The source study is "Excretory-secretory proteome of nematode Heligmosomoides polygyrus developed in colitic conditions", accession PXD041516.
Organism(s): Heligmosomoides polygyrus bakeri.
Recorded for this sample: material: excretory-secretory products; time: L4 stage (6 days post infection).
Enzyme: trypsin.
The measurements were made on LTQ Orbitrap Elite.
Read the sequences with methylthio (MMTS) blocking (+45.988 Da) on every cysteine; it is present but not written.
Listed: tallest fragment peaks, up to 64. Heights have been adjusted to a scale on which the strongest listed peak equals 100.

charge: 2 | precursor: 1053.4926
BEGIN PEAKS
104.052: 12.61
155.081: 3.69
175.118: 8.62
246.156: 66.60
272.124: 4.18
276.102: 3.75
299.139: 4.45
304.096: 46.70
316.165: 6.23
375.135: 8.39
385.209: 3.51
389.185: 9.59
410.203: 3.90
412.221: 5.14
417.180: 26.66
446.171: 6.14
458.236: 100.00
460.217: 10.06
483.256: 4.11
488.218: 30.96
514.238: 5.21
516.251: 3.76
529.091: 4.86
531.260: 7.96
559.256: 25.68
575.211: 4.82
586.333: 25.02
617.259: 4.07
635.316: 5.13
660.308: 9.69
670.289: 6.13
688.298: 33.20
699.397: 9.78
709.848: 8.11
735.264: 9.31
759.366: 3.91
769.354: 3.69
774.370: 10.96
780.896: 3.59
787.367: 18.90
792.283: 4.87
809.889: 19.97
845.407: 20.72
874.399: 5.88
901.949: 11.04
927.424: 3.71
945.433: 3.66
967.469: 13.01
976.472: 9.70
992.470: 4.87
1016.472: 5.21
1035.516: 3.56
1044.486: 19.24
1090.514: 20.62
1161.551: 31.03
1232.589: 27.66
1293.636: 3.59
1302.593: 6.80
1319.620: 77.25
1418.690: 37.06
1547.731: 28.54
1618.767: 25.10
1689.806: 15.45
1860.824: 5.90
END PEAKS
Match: GDMLAAEVSAANCQLKPDAR
Assignment confidence: near certain, 99%
Other candidates: nothing close
PTMs: only the fixed ones
Molecular formula: C85H144N26O30S3
Mass error: +0.1 ppm
Matched intensity: 88%
Bonds covered: 15 of 19
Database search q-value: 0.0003
Taxon: Heligmosomoides polygyrus
Residues the ladder does not order: G1-D2, C13-L15, P17-D18
Peak identities:
BEGIN PEAKS
104.052: 12.61 "M immonium"
155.081: 3.69 "?"
175.118: 8.62 "y1"
246.156: 66.60 "y2"
272.124: 4.18 "AAE internal"
276.102: 3.75 "a3"
299.139: 4.45 "?"
304.096: 46.70 "b3"
316.165: 6.23 "?"
375.135: 8.39 "?"
385.209: 3.51 "LAAE internal"
389.185: 9.59 "a4"
410.203: 3.90 "?"
412.221: 5.14 "KPDA internal"
417.180: 26.66 "b4"
446.171: 6.14 "?"
458.236: 100.00 "y4"
460.217: 10.06 "?"
483.256: 4.11 "?"
488.218: 30.96 "b5"
514.238: 5.21 "?"
516.251: 3.76 "?"
529.091: 4.86 "?"
531.260: 7.96 "a6"
559.256: 25.68 "b6"
575.211: 4.82 "?"
586.333: 25.02 "y5"
617.259: 4.07 "?"
635.316: 5.13 "?"
660.308: 9.69 "y12++"
670.289: 6.13 "b7-H2O"
688.298: 33.20 "b7"
699.397: 9.78 "?"
709.848: 8.11 "y13++"
735.264: 9.31 "?"
759.366: 3.91 "a8"
769.354: 3.69 "b8-H2O"
774.370: 10.96 "y14++"
780.896: 3.59 "?"
787.367: 18.90 "b8"
792.283: 4.87 "?"
809.889: 19.97 "y15++"
845.407: 20.72 "y16++"
874.399: 5.88 "b9"
901.949: 11.04 "y17++"
927.424: 3.71 "b10-H2O"
945.433: 3.66 "b10"
967.469: 13.01 "y18++"
976.472: 9.70 "y8"
992.470: 4.87 "?"
1016.472: 5.21 "b11"
1035.516: 3.56 "?"
1044.486: 19.24 "p-H2O++"
1090.514: 20.62 "y9"
1161.551: 31.03 "y10"
1232.589: 27.66 "y11"
1293.636: 3.59 "?"
1302.593: 6.80 "y12-NH3"
1319.620: 77.25 "y12"
1418.690: 37.06 "y13"
1547.731: 28.54 "y14"
1618.767: 25.10 "y15"
1689.806: 15.45 "y16"
1860.824: 5.90 "b18"
END PEAKS